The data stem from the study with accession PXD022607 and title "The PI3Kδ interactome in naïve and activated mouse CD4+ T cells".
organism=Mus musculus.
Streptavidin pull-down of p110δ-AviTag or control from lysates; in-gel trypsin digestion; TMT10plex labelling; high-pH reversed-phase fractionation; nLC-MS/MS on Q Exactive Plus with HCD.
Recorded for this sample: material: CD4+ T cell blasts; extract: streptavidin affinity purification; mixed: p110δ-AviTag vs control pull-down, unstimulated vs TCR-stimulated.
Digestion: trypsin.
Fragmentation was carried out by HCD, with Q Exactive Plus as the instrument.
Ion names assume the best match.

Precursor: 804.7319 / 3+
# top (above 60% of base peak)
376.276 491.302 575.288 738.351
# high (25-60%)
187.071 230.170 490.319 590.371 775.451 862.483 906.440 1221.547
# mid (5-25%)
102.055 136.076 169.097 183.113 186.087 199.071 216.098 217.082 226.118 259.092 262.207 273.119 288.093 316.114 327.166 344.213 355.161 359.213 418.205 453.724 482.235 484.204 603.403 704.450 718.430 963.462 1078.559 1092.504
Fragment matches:
mz,ion
376.276,y1 +K[+229.1629]
491.302,y2 +D
590.371,y3 +V
718.430,y4 +Q
775.451,y5 +G
862.483,y6 +S
1078.559,y8 +SE
359.213,b1 +[+229.1629]-E
575.288,b3 +TD
738.351,b4 +Y
906.440,b6 +PA
963.462,b7 +G
1092.504,b8 +E
1221.547,b9 +E
169.097,int(PA)
186.087,int(GQ)
187.071,int(GE)
199.071,int(TD-H2O)
217.082,int(TD)
226.118,int(PAG)
259.092,int(EE)
273.119,int(SGQ)
316.114,int(GEE)
355.161,int(PAGE)
484.204,int(PAGEE)
102.055,E immonium
136.076,Y immonium
230.170,intact tag
Top hit: [+229.1629]-ETDYPAGEELSESGQVDK[+229.1629] (0.99)
Chemical formula: C97[13C]8H164N22[15N]2O40
Bonds covered: 14 of 17
Protein's organism: Mus musculus